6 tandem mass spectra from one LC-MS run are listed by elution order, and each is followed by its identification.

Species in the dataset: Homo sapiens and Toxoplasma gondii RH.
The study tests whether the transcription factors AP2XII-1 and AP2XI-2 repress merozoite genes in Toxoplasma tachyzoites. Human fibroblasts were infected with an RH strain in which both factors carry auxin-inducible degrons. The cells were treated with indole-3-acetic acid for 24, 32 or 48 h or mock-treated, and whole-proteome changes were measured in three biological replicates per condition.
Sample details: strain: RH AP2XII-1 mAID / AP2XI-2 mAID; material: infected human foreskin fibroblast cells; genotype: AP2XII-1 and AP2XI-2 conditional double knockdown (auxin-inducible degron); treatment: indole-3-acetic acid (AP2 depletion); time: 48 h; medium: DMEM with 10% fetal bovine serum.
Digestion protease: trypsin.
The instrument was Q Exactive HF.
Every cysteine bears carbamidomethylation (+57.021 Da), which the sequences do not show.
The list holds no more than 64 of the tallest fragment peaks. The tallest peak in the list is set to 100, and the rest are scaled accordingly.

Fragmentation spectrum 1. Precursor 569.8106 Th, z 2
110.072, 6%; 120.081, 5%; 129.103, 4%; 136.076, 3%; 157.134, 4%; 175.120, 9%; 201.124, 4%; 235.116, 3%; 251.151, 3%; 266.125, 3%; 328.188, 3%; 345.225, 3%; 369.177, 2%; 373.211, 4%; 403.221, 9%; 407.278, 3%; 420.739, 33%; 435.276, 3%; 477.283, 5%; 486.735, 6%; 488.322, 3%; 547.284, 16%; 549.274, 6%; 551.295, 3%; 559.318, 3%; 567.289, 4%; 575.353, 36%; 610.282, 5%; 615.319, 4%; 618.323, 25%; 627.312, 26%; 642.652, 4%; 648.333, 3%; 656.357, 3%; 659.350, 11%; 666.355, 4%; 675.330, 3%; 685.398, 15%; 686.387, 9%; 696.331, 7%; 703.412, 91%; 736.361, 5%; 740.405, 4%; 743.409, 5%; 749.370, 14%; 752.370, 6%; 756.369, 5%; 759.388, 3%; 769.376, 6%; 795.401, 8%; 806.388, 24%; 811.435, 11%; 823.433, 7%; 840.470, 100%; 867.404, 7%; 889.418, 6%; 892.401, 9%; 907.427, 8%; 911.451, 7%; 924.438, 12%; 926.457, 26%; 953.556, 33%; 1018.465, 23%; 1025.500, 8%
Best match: IVDALPPEER, highly likely
Elemental formula: C50H83N13O17
Protein: Signal recognition particle subunit SRP72 (BN1205_055460, V4Z883)
Stretches of unproven order: I1-V2, A4-L5, P6-E9
Labelled peaks:
- 175.12: y1
- 328.19: b3
- 610.28: y5-NH3
- 627.31: y5
- 811.44: y7
- 926.46: y8

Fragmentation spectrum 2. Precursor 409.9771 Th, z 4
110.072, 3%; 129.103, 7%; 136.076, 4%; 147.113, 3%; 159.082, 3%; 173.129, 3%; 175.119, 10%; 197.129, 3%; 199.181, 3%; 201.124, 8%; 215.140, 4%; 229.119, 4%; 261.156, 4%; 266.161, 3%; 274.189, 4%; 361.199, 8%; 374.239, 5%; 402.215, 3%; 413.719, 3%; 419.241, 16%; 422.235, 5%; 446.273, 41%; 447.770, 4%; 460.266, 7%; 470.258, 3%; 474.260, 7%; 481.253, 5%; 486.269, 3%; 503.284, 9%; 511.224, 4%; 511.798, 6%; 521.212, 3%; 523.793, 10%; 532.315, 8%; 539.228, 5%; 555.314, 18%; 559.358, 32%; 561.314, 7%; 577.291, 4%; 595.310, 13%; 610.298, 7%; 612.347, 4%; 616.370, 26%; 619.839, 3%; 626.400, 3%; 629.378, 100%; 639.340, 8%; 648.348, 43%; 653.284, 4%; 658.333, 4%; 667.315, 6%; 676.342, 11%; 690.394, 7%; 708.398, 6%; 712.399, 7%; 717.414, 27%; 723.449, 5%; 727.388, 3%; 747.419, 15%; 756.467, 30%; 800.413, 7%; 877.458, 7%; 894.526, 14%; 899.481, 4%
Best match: VEIGESGAHKPLPFR, almost certain
Elemental formula: C74H117N21O21
Protein: PUL domain-containing protein (BN1205_081990, B9QEZ9)
Stretches of unproven order: V1-E2, G7-A8, H9-K10, P11-L12, P13-F14
Labelled peaks:
- 110.07: imm H
- 175.12: y1
- 201.12: a2
- 229.12: b2
- 266.16: int(HK)
- 402.22: y3-NH3
- 419.24: y3
- 447.77: y7²⁺
- 470.26: y13³⁺
- 503.28: y9-NH3²⁺
- 511.80: y9²⁺
- 555.31: y10²⁺
- 612.35: y5-NH3
- 619.84: y11²⁺
- 629.38: y5
- 639.34: y12-H2O²⁺
- 648.35: y12²⁺
- 894.53: y7

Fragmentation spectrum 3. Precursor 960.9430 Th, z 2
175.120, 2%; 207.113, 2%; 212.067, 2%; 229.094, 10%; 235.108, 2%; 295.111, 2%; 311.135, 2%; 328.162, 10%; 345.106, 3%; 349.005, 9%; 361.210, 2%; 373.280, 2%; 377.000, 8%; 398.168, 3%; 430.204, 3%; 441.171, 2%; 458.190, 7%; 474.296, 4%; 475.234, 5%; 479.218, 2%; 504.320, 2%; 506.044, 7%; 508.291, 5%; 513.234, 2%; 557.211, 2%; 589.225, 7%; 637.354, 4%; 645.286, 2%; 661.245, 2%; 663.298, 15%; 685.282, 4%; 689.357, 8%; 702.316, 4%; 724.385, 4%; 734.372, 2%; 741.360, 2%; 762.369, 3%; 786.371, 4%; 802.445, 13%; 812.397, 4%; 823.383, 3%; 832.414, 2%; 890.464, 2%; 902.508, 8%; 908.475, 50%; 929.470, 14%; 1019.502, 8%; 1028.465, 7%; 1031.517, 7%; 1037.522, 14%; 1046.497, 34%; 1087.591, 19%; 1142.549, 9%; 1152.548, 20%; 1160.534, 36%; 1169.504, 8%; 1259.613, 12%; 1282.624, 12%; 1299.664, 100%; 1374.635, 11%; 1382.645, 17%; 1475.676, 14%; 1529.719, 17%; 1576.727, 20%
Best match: NNVFM(ox)FDEPSSYLDVK, almost certain
Elemental formula: C86H125N19O29S
Protein: ABC transporter, putative (BN1205_037500, B9Q0D3)
Stretches of unproven order: M5-F6, P9-S10, D14-K16
Labelled peaks:
- 212.07: b2-NH3
- 229.09: b2
- 311.14: b3-NH3
- 328.16: b3
- 361.21: y3
- 474.30: y4
- 475.23: b4
- 479.22: int(SYLD)
- 557.21: int(FM(ox)FD)
- 637.35: y5
- 663.30: int(PSSYLD)
- 724.39: y6
- 890.46: y8-H2O
- 908.48: y8
- 1019.50: y9-H2O
- 1037.52: y9
- 1152.55: y10
- 1382.65: y12-CH4SO
- 1529.72: y13-CH4SO

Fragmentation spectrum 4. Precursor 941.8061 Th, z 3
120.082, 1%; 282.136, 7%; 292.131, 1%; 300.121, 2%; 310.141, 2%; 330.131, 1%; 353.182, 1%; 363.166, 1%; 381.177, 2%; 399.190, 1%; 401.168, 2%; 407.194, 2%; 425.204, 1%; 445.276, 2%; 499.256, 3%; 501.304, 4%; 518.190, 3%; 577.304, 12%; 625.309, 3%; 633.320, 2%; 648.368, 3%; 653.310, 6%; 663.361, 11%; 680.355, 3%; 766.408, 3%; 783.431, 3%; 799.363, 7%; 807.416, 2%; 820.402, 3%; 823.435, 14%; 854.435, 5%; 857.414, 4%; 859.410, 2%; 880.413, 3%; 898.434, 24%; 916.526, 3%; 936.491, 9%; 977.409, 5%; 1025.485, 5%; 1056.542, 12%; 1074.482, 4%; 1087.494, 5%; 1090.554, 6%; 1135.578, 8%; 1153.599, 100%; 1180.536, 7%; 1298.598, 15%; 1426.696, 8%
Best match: DPSMSPLAVVDDAVSSVPPSSHFPTVGK, highly likely
Elemental formula: C124H195N31O42S
Protein: Bacterial alpha-2-macroglobulin MG10 domain-containing protein (BN1205_038390, B9QNR2)
Stretches of unproven order: D1-S3, M4-S5, P6-A8, V10-A13, V14-V17, P19-H22, P24-K28
Labelled peaks:
- 120.08: imm F
- 300.12: b3
- 330.13: int(VDD)
- 401.17: int(VDDA)
- 501.30: y5
- 518.19: b5
- 577.30: y11²⁺
- 648.37: y6
- 799.36: b8
- 854.44: y8-H2O
- 880.41: b9-H2O
- 898.43: b9
- 1056.54: y10
- 1135.58: y11-H2O
- 1153.60: y11
- 1298.60: b13

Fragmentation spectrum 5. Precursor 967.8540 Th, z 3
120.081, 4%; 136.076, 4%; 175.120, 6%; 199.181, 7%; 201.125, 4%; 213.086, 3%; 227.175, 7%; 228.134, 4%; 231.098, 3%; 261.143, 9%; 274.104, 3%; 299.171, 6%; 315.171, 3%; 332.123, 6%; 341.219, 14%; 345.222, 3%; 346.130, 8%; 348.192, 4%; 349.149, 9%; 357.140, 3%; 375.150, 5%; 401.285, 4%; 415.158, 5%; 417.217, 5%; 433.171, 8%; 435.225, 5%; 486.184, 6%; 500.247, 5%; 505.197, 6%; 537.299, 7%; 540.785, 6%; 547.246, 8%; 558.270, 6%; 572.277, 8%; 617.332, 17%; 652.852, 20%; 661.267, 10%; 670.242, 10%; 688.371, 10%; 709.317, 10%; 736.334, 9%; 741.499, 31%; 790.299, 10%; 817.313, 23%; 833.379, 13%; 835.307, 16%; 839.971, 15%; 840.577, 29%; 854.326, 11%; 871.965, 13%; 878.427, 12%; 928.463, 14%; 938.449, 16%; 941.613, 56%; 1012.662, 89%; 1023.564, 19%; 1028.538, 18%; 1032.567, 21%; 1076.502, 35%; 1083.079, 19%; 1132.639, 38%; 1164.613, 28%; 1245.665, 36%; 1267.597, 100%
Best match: LLNAYTVASVQHDTM(ox)TQATVLNLLLR, highly likely
Elemental formula: C127H213N35O40S
Stretches of unproven order: Y5-A8, S9-V10, Q11-Q17, L21-L23
Labelled peaks:
- 136.08: imm Y
- 175.12: y1
- 199.18: a2
- 227.18: b2
- 299.17: int(LNA)
- 341.22: b3
- 349.15: int(NAY)
- 401.29: y3
- 435.23: int(AYTV)
- 741.50: y6
- 840.58: y7
- 941.61: y8
- 1012.66: y9
- 1028.54: y18²⁺
- 1032.57: b10
- 1245.67: y22²⁺

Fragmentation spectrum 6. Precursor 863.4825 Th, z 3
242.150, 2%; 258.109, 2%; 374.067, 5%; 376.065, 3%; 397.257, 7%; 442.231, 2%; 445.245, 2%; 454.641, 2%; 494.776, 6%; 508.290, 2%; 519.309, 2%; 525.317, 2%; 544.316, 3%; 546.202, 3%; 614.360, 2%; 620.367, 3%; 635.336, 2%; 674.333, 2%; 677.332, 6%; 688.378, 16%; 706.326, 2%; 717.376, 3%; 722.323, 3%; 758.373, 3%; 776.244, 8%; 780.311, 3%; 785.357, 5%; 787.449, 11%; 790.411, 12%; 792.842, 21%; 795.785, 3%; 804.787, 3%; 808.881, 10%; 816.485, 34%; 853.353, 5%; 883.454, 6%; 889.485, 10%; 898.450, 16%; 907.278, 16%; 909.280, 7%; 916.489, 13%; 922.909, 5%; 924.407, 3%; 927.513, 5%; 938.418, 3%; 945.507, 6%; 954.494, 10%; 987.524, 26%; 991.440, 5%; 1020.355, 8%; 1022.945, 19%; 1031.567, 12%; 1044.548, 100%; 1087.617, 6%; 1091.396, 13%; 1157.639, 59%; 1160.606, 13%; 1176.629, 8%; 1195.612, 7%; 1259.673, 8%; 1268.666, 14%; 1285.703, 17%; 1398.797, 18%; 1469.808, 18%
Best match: ELPFFADVLVVVVESQPVTSVVSK, highly likely
Elemental formula: C121H194N26O36
Stretches of unproven order: E1-V12, S15-Q16, P17-T19, S20-K24
Labelled peaks:
- 519.31: y5
- 816.49: y8
- 927.51: y9-NH3
- 1031.57: y10
- 1160.61: y11
- 1259.67: y12